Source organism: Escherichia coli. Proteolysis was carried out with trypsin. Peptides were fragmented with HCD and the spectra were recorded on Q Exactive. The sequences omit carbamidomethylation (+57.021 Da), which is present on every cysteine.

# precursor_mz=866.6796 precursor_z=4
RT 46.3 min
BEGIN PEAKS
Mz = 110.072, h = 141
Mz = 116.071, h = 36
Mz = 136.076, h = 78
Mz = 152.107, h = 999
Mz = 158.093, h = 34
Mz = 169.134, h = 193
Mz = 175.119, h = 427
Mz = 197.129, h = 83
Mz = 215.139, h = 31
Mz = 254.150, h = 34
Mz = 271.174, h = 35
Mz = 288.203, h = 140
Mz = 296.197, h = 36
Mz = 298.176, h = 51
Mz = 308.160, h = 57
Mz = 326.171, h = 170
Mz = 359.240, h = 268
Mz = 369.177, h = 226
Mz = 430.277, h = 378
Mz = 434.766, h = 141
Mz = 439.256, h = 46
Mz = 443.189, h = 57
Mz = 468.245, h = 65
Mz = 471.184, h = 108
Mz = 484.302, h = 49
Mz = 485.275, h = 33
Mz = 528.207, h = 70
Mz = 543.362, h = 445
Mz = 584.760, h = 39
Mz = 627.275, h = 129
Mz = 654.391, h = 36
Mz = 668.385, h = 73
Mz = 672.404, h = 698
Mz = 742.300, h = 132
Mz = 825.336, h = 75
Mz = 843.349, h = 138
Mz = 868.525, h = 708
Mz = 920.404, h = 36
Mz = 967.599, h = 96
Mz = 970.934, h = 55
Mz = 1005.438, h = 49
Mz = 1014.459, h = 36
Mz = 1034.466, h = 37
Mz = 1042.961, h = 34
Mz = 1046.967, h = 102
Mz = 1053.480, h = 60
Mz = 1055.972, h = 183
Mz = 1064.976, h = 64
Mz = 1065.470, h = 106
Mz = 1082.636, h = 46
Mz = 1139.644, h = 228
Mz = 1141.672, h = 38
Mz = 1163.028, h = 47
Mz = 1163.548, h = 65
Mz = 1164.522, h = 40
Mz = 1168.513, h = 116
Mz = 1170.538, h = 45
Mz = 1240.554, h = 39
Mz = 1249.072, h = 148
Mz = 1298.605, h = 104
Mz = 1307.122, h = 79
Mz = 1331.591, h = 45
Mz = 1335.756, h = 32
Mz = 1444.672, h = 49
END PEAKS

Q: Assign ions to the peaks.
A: imm H 110.072 | imm Y 136.076 | y1-NH3 158.093 | PV-CO internal 169.134 | y1 175.119 | PV internal 197.129 | PVG internal 254.150 | y2-NH3 271.174 | y2 288.203 | VK[Crotonyl] internal 296.197 | TPV internal 298.176 | K[Crotonyl]E-H2O internal 308.160 | K[Crotonyl]E internal 326.171 | y3 359.240 | PVGD internal 369.177 | y4 430.277 | y7²⁺ 434.766 | K[Crotonyl]EL internal 439.256 | a4 443.189 | GDVK[Crotonyl] internal 468.245 | b4 471.184 | y8²⁺ 484.302 | b5 528.207 | y5 543.362 | b11²⁺ 584.760 | b6 627.275 | y6-H2O 654.391 | y12²⁺ 668.385 | y6 672.404 | b7 742.300 | b8-H2O 825.336 | b8 843.349 | y7 868.525 | b17²⁺ 920.404 | y8 967.599 | b18²⁺ 970.934 | b19-H2O²⁺ 1005.438 | b19²⁺ 1014.459 | b10 1053.480 | b20-H2O²⁺ 1055.972 | b20²⁺ 1064.976 | b20²⁺ 13C 1065.470 | y10 1139.644 | b22²⁺ 1163.028 | b11 1168.513 | b24-NH3²⁺ 1240.554 | b24²⁺ 1249.072 | b25²⁺ 1298.605 | y12 1335.756 | b13 1444.672

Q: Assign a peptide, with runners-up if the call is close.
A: MAMHGVDTPIDYLNSHGTSTPVGDVK[Crotonyl]ELAAIR, 0.99

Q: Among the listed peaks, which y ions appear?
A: y1, y2, y3, y4, y5, y6, y7, y8, y10 and y12.

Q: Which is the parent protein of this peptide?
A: 3-oxoacyl-[acyl-carrier-protein] synthase 1 (fabB, P0A953), residues 283 to 314.

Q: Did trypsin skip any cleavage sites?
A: No site was missed.

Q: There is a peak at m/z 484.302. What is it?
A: The ion at m/z 484.302 is y8²⁺, corresponding to the last 8 residues (VKELAAIR), charge 2+.